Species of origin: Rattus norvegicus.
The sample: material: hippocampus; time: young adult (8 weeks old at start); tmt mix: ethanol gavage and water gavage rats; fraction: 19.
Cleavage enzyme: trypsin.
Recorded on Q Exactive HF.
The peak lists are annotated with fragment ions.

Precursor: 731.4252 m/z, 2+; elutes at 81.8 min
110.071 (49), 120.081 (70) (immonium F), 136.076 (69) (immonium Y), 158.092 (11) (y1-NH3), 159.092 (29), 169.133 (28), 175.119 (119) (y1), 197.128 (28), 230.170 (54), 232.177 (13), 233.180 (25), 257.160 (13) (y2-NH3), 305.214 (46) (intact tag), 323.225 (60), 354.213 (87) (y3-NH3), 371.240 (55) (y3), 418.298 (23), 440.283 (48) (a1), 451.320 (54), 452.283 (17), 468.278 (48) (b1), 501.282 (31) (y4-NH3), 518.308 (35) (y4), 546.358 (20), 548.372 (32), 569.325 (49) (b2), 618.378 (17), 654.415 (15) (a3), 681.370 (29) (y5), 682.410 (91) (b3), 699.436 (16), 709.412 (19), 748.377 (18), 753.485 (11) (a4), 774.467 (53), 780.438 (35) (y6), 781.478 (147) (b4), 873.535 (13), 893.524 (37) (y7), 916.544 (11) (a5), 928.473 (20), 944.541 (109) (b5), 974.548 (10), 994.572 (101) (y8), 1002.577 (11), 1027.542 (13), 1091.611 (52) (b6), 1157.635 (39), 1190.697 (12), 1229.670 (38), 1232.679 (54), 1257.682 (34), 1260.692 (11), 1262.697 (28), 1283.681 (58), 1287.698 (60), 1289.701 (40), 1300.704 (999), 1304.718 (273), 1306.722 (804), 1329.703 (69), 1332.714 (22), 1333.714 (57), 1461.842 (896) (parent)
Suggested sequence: [+304.2071]-YTIVYFPVR
P(correct): 99%
Calculated monoisotopic mass: 1460.8352 Da
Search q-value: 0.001
Observed mass: 1460.836 Da
Specificity: one end was not made by the enzyme
Stretches of unproven order: P7-V8